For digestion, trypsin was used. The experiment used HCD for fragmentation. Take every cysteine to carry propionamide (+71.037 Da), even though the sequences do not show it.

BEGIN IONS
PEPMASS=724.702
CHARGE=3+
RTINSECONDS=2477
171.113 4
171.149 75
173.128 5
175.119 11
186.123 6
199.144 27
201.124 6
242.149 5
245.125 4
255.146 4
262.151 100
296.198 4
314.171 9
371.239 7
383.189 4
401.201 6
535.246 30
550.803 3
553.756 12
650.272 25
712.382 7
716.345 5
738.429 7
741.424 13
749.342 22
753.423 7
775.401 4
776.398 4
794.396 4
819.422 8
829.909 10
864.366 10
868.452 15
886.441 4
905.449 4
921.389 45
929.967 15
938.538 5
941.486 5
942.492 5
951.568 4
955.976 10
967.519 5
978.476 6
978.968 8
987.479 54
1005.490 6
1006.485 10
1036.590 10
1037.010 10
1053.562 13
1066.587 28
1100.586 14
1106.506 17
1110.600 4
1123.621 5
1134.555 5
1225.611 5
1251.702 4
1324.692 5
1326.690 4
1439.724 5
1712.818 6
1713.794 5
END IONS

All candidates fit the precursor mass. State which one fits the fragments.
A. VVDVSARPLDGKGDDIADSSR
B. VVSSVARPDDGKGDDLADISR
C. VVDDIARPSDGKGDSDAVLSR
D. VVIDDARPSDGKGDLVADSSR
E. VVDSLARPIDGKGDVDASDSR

E (VVDSLARPIDGKGDVDASDSR).

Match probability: 99%
Identified fragments: {"175.119": "y_1+", "262.151": "y_2+", "535.246": "y_5+", "650.272": "y_6+", "749.342": "y_7+", "864.366": "y_8+", "921.389": "y_9+", "1106.506": "y_11+", "553.756": "y_11++", "716.345": "y_14++", "794.396": "y_15++", "829.909": "y_16++", "886.441": "y_17++", "929.967": "y_18++", "987.479": "y_19++", "1037.010": "y_20++", "199.144": "b_2+", "314.171": "b_3+", "401.201": "b_4+", "741.424": "b_7+", "951.568": "b_9+", "1066.587": "b_10+", "1251.702": "b_12+", "712.382": "b_14++", "819.422": "b_16++", "955.976": "b_19++", "245.125": "y_2-NH3+", "978.476": "y_19-H2O++", "978.968": "y_19-NH3++", "383.189": "b_4-H2O+", "171.149": "a_2+", "173.128": "int SL-CO", "186.123": "int GK", "201.124": "int SL"}